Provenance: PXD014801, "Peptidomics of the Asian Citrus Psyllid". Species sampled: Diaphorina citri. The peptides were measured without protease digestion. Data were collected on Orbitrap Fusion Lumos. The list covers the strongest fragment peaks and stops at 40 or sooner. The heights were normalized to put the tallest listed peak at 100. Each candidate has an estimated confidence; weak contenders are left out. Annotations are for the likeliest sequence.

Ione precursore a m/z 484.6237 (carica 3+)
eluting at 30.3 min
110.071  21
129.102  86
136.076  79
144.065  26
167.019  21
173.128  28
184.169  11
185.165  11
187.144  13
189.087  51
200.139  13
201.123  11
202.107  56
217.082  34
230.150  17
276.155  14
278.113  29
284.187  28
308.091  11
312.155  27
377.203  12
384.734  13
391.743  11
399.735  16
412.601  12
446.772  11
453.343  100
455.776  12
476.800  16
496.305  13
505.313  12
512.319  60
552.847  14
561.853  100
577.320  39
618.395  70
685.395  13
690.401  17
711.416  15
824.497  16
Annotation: 711.416 = y6+, 824.497 = y7+, 476.800 = y8++, 512.319 = y9++, 561.853 = y10++, 618.395 = y11++, 412.601 = y11+++, 217.082 = b2+, 552.847 = y10-H2O++, 312.155 = b3-H2O+, 189.087 = a2+, 110.071 = immonium H
Top hit: DTLVAKLKEKGHI - high, 99%
Elemental formula: C65H114N18O19
Share of listed intensity explained: 38%
Bonds covered: 6 of 12
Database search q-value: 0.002
Precursor neutral mass: 1450.849 Da
Order not fixed by the main ion series: D1-T2, K8-I13